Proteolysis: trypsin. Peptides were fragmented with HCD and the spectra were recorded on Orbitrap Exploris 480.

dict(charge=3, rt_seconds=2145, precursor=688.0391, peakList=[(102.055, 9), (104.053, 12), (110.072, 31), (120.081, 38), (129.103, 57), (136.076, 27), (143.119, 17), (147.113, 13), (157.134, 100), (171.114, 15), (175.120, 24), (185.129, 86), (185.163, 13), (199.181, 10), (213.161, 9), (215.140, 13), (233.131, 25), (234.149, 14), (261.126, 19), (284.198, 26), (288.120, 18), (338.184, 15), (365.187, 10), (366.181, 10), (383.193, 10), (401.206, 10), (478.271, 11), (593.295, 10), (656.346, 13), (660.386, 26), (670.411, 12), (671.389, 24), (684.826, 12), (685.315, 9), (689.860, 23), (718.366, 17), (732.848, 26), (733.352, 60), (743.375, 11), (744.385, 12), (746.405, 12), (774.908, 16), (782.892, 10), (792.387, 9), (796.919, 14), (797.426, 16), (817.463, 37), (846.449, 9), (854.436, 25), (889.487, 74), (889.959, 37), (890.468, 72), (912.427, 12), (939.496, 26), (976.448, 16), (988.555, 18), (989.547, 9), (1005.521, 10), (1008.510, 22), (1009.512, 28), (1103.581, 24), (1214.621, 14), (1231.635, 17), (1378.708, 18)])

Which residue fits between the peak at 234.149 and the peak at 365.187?
The peaks are 131.038 apart, matching methionine (M) with residue mass 131.040.

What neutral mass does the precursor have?
Neutral mass = 3 × (m/z − 1.00728) = 2061.095 Da.

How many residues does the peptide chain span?
Length: 19 residues.

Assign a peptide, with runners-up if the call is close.
ALVADTLFQDVPAKDIMSK (prob. 99%)

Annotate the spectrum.
imm M = 104.053 | imm F = 120.081 | y_1-H2O = 129.103 | int VA-CO = 143.119 | y_1 = 147.113 | a_2 = 157.134 | int VA = 171.114 | b_2 = 185.129 | int LV = 213.161 | int TL = 215.140 | y_2 = 234.149 | b_3 = 284.198 | int ADT = 288.120 | y_3 = 365.187 | int DVPA = 383.193 | int ADTL = 401.206 | y_4 = 478.271 | y_5 = 593.295 | int PAKDIM = 656.346 | y_12^2 = 689.860 | y_13^2 = 746.405 | y_14^2 = 796.919 | y_14^2 isotope = 797.426 | y_15^2 = 854.436 | y_8 = 889.487 | y_16^2 = 889.959 | y_16^2 isotope = 890.468 | y_17^2 = 939.496 | y_9 = 988.555 | y_10 = 1103.581 | y_11-NH3 = 1214.621 | y_11 = 1231.635 | y_12 = 1378.708

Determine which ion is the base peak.
Ion: a_2. m/z: 157.134. Corresponds to the first 2 residues (AL), charge 1+, minus CO.

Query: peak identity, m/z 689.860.
What appears at m/z 689.860 is y_12^2, namely the last 12 residues (FQDVPAKDIMSK), charge 2+.

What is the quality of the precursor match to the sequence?
Error +6.7 ppm vs. calculated m/z 688.0345.